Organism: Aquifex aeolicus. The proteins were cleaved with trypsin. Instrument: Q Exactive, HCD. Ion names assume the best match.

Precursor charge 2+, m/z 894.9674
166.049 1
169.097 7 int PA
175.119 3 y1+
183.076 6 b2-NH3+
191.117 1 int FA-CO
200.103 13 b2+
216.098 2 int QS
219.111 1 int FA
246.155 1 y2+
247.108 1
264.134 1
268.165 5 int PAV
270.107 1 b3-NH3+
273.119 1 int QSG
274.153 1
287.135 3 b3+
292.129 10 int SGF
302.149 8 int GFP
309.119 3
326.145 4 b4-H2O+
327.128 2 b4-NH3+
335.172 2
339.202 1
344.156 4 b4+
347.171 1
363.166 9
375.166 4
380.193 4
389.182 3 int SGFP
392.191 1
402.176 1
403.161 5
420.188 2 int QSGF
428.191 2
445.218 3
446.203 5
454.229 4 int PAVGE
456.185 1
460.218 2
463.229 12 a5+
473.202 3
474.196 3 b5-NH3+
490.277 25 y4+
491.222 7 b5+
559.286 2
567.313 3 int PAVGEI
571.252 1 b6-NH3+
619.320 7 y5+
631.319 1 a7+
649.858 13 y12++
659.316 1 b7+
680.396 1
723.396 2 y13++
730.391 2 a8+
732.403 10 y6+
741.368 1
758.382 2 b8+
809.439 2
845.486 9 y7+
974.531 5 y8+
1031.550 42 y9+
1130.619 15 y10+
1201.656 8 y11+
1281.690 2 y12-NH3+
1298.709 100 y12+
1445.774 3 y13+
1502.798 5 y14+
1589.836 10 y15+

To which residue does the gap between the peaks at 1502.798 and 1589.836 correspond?
The residue mass of serine (S) is 87.032, which matches the gap of 87.038.

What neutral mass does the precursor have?
M = (m/z − 1.00728) × 2 = 1787.920 Da.

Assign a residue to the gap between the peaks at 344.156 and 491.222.
The step is 147.066; phenylalanine (F) has residue mass 147.068 and matches it.

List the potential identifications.
AQSGFPAVGEILEPFAR (0.99)

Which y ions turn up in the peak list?
y1, y2, y4, y5, y6, y7, y8, y9, y10, y11, y12, y13, y14 and y15.

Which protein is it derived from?
Fructose-1,6-bisphosphate aldolase/phosphatase (fbp, O67659), residues 240 to 256.

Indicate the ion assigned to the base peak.
The ion at m/z 1298.709 is y12+, corresponding to the last 12 residues (PAVGEILEPFAR), charge 1+.